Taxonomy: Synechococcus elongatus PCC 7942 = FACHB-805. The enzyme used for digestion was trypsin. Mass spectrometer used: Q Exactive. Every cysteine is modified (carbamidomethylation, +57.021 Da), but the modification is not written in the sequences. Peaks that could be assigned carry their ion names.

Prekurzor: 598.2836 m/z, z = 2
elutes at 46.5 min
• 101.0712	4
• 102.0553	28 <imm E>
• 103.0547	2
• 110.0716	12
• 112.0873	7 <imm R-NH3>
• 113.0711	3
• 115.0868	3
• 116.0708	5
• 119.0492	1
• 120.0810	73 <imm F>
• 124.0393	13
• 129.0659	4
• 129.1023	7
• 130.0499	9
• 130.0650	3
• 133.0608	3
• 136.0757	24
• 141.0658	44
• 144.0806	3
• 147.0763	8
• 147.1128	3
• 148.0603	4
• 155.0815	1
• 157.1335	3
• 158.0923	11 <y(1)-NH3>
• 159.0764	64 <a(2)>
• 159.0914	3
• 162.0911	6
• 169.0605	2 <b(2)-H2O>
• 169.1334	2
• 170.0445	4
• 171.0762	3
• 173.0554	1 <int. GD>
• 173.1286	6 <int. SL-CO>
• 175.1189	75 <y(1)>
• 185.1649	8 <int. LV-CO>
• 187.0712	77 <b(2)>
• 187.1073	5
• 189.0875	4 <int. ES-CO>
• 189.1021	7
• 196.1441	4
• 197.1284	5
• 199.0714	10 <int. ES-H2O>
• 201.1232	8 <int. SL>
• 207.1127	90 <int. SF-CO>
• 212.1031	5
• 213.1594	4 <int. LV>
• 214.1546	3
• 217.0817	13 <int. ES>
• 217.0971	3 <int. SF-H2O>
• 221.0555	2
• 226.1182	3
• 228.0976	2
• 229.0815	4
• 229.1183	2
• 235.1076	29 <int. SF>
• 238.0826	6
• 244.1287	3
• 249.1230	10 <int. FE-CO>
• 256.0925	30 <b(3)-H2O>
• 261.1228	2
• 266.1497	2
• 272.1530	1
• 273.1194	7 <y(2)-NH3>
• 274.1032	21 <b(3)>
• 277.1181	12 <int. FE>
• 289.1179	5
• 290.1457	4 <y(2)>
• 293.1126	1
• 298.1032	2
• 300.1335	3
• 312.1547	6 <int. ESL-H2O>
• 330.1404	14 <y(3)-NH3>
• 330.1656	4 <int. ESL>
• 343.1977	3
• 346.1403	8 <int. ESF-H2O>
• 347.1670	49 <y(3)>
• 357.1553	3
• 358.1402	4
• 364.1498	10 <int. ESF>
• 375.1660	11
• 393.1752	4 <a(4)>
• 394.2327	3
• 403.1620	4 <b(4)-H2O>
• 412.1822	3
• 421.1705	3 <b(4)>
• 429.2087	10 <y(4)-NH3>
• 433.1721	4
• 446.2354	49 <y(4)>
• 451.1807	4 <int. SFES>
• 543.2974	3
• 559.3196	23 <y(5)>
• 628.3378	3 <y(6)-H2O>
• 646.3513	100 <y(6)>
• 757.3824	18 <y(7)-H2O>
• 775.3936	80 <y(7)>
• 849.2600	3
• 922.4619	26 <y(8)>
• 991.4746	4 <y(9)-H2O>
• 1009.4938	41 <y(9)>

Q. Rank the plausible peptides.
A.
1. GESFESLVGDR (prob. 0.99)

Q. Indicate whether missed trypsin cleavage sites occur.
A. Count: 0.